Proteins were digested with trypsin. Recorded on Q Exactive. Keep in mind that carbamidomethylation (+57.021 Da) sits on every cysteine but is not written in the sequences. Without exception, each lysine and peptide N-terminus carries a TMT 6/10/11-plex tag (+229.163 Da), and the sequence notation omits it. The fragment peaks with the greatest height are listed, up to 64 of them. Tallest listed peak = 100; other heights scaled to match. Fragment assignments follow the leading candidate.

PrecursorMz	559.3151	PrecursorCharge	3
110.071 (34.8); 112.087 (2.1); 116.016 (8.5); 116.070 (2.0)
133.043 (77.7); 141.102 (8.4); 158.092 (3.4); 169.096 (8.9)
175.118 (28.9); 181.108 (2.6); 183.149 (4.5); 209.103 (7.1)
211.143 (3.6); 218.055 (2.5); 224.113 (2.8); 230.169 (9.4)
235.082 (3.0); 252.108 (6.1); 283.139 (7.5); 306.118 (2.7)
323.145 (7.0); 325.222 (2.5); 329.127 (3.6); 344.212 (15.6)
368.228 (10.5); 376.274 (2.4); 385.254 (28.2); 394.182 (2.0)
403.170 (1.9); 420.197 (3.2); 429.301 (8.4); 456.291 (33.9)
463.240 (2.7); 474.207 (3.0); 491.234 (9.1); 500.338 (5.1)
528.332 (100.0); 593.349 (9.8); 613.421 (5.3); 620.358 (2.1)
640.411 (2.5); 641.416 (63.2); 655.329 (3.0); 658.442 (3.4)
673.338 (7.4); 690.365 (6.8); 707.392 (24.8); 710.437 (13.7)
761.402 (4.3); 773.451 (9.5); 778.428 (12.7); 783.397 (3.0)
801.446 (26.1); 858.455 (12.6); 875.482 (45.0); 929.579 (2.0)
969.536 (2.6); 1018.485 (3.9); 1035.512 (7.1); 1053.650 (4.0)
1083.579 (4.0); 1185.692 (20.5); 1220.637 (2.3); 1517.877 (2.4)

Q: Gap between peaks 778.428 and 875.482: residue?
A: For a gap of 97.054, the match is proline (P), with residue mass 97.053.

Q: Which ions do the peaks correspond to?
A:
ion	m/z
y1	175.118
y3	385.254
y4	456.291
y5	593.349
y6	707.392
y7	778.428
y8	875.482
y9	1035.512
b1	344.212
b3	528.332
b4	641.416
b5	801.446
b7	969.536
b8	1083.579
b9	1220.637
y1-17	158.092
y3-17	368.228
y6-17	690.365
y7-17	761.402
y8-17	858.455
y9-17	1018.485
a2	429.301
a3	500.338
a4	613.421
a5	773.451
int(PA-28)	141.102
int(PA)	169.096
int(HA-28)	181.108
int(PI-28)	183.149
int(HA)	209.103
int(PI)	211.143
int(NH-28)	224.113
int(NH)	252.108
int(PAN)	283.139
int(ANH)	323.145
int(CPA)	329.127
int(ANHA)	394.182
int(PANH)	420.197
int(PANHA)	491.234
Imm-H	110.071
Imm-R-17	112.087
Imm-C(cam)	133.043
cleaved tag	230.169

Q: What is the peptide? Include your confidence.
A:
1. NLALCPANHAPIR | very strong, 99%

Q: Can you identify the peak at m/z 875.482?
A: What appears at m/z 875.482 is y8, namely the last 8 residues (PANHAPIR), charge 1+.

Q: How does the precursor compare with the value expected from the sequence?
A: That is an error of +2.6 ppm, since the calculated m/z is 559.3136.

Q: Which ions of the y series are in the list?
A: y1, y3, y4, y5, y6, y7, y8 and y9.

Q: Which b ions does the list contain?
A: b1, b3, b4, b5, b7, b8 and b9.